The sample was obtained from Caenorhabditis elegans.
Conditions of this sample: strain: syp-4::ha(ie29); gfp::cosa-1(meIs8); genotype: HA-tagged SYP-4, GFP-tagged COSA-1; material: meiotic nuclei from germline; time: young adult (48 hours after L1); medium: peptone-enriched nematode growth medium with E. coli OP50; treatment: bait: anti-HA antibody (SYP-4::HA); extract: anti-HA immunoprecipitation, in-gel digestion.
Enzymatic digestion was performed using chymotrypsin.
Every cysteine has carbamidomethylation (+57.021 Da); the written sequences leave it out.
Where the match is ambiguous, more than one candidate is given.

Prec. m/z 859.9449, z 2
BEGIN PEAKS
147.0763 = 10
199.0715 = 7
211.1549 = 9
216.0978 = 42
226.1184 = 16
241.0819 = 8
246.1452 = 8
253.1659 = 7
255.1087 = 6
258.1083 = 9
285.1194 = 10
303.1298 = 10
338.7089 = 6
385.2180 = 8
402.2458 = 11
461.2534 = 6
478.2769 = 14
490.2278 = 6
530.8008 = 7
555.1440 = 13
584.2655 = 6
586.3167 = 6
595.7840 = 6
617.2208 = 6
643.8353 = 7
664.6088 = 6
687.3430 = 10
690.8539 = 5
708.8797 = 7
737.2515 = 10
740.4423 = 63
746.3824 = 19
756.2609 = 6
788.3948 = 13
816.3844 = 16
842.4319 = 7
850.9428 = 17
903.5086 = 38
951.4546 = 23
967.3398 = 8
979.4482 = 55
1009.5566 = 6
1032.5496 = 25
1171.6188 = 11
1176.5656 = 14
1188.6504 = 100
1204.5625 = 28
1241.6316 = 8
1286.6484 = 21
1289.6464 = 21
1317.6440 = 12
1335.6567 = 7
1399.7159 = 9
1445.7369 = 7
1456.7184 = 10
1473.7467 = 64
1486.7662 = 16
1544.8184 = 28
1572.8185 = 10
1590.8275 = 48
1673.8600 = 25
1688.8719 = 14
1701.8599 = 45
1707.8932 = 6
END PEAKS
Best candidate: SQSLDREYPQIRVQ (prob. 0.99)
Modified residues: none
Elemental formula: C73H119N23O25
Theoretical neutral mass: 1717.8747 Da
Precursor mass error: +0.3 ppm
Intensity explained: 68%
Source protein: Vitellogenin-6 (vit-6, P18948)
Protein's organism: Caenorhabditis elegans
Order not fixed by the main ion series: S1-Q2, L4-D5, P9-Q10
Identified fragments: 147.0763 y1, 199.0715 b2-NH3, 216.0978 b2, 226.1184 int(PQ), 246.1452 y2, 285.1194 b3-H2O, 303.1298 b3, 385.2180 y3-NH3, 402.2458 y3, 490.2278 b8++, 586.3167 y9-NH3++, 687.3430 b6, 708.8797 y11++, 740.4423 y6, 788.3948 a7, 816.3844 b7, 850.9428 prec-H2O++, 903.5086 y7, 951.4546 a8, 979.4482 b8, 1032.5496 y8, 1171.6188 y9-NH3, 1176.5656 a10, 1188.6504 y9, 1204.5625 b10, 1286.6484 y10-NH3, 1289.6464 a11, 1317.6440 b11, 1456.7184 b12-NH3, 1473.7467 b12, 1486.7662 y12-NH3, 1544.8184 a13, 1572.8185 b13